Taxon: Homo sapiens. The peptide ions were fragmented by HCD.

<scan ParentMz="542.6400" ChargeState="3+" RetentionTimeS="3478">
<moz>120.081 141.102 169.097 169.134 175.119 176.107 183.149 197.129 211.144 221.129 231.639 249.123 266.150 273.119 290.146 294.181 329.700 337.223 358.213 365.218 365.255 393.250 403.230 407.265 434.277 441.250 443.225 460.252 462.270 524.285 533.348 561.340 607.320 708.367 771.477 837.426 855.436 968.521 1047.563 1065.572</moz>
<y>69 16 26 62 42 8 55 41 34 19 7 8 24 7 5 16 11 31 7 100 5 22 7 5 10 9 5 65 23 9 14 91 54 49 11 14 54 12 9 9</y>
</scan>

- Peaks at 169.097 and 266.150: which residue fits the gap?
  Taking the difference yields 97.053, in agreement with proline (P), residue mass 97.053.

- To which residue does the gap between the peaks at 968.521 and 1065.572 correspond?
  The match is proline (P): gap 97.051, residue mass 97.053.

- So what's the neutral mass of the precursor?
  Evaluating 3 × (m/z − 1.00728) gives 1624.898 Da.

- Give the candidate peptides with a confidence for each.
  PAPVPVPLFTFGLDR (0.99)

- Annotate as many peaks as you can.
  365.218 b4, 561.340 b6, 120.081 imm. F, 460.252 y4, 169.134 internal-PV-CO, 183.149 internal-PL-CO, 855.436 y7, 607.320 y5, 708.367 y6, 175.119 y1, 197.129 internal-PV, 211.144 internal-PL, 337.223 a4, 169.097 b2, 266.150 b3, 462.270 b5, 393.250 internal-PVPV, 221.129 internal-FT-CO, 141.102 a2, 294.181 internal-PVP, 837.426 y7-H2O, 533.348 a6, 968.521 y8, 771.477 b8, 434.277 a5, 1047.563 y9-H2O, 524.285 y9-H2O 2+, 1065.572 y9, 249.123 internal-FT, 403.230 y3, 358.213 internal-PLF, 273.119 y2-NH3, 443.225 y4-NH3, 407.265 internal-PVPL, 290.146 y2

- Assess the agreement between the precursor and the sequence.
  Theoretical m/z = 542.6398, thus error = +0.3 ppm.